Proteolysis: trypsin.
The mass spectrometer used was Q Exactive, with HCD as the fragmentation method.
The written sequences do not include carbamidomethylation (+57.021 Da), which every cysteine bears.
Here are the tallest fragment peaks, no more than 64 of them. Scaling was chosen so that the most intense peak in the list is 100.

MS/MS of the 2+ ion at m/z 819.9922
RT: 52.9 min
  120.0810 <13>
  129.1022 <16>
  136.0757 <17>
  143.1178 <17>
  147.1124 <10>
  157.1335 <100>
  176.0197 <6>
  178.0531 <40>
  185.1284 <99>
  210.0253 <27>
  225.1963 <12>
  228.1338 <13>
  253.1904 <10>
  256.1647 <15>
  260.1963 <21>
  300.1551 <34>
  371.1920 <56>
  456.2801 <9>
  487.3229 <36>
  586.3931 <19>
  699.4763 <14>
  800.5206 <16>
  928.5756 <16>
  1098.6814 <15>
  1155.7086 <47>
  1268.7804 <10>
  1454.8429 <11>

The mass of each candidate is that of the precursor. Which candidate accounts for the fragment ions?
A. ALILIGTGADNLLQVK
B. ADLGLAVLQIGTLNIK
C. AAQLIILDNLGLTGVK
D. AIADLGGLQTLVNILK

Answer: D
b and y ions matched to peaks: 4 for A, 5 for B, 1 for C and 14 for D.

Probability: 99%
Peak assignments: a2 (157.13) | b2 (185.13) | b4 (371.19) | y11 (1155.71) | y4 (487.32) | internal IAD (300.16) | y2 (260.20) | y5 (586.39) | y7 (800.52) | y8 (928.58) | y1-H2O (129.10) | y10 (1098.68) | b3 (256.16) | y6 (699.48) | internal NI (228.13) | y14 (1454.84) | y1 (147.11) | y12 (1268.78) | y8-NH3++ (456.28)